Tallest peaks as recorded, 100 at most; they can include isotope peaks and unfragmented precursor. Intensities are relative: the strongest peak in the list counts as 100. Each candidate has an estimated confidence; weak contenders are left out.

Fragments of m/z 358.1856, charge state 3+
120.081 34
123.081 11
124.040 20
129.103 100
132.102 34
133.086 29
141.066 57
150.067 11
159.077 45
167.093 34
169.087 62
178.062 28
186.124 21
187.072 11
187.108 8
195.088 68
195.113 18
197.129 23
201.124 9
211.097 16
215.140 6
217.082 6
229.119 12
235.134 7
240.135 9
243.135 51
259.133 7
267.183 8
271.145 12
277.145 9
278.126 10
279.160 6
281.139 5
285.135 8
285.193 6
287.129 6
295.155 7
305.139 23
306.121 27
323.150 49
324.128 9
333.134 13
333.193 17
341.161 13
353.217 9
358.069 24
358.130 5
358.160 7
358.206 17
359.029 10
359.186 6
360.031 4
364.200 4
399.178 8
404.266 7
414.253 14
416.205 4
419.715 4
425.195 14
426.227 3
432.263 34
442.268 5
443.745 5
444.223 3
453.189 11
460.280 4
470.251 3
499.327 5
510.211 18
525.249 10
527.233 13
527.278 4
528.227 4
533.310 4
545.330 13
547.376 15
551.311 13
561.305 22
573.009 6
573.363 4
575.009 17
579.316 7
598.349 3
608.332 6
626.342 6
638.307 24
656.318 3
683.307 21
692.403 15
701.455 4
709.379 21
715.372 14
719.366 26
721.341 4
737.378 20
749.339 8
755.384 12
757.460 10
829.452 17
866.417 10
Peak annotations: y2-H2O+ (243.135), a2+ (159.077), immonium F (120.081), y1+ (132.102), b5-H2O+ (510.211), y7+ (829.452), y6+ (692.403), y5+ (545.330), b2+ (187.072), y8++ (443.745), b5+ (528.227)
Rank 1: GEGHFGKVEL
Probability correct: 99%
Lower-ranked matches: none close
Calculated monoisotopic mass: 1071.5349 Da; Precursor error: +0.1 ppm; Protein match: Tyrosine-protein kinase JAK1 (JAK1, P23458); Location: 882-891; Species: Homo sapiens; Order taken from the database: G1-E2, G6-E9

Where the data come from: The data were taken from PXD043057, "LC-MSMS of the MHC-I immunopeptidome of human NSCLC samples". Material from Homo sapiens was analysed. Sample details: material: lung tumor tissue; clinical group: non-small cell lung carcinoma; extract: MHC class I immunoprecipitation (W6/32), eluted peptides. The peptides were analyzed without enzymatic digestion. The experiment used orbitrap as its mass spectrometer.